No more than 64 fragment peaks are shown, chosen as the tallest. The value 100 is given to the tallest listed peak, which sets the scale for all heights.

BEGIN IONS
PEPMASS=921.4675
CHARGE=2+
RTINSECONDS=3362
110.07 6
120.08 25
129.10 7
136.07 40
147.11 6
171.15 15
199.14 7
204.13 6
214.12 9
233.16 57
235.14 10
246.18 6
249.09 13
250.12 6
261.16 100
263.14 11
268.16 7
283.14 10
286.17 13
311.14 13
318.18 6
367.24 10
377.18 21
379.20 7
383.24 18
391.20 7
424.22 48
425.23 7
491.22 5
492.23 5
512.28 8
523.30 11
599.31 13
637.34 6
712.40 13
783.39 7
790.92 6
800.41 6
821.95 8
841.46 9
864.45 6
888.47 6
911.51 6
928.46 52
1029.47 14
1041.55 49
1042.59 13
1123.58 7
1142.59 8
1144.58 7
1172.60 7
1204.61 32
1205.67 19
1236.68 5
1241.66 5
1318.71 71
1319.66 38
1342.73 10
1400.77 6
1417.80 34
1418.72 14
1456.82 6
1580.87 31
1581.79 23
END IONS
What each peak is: 147.11 -> y1 +K, 246.18 -> y2 +V, 383.24 -> y3 +H, 512.28 -> y4 +E, 599.31 -> y5 +S, 712.40 -> y6 +L, 928.46 -> y8 +SE, 1041.55 -> y9 +L, 1204.61 -> y10 +Y, 1319.66 -> y11 +N[Deamidated], 1418.72 -> y12 +V, 1581.79 -> y13 +Y, 261.16 -> b2 +IF, 424.22 -> b3 +Y, 523.30 -> b4 +V, 129.10 -> y1-18, 233.16 -> a2, 235.14 -> internal-YV-28, 263.14 -> internal-YV, 283.14 -> internal-FY-28, 311.14 -> internal-FY, 110.07 -> imm H, 120.08 -> imm F, 136.07 -> imm Y
Best candidate: IFYVN[Deamidated]YLSELSEHVK
Confidence in the match: confident
Runners-up: none
Modifications: deamidation on N5 | Monoisotopic mass: 1840.9247 Da | Precursor mass error: -2.3 ppm | Intensity explained: 58% | Source protein: Rho GTPase-activating protein 1 (ARHGAP1, Q07960) | Position in protein: 186-200 | Taxon: Homo sapiens | Precursor neutral mass: 1840.920 Da | Order not fixed by the main ion series: I1-F2, S8-E9

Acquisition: Sample source (organism): Homo sapiens. Enzymatic digestion was performed using trypsin. The peptide ions were fragmented by HCD.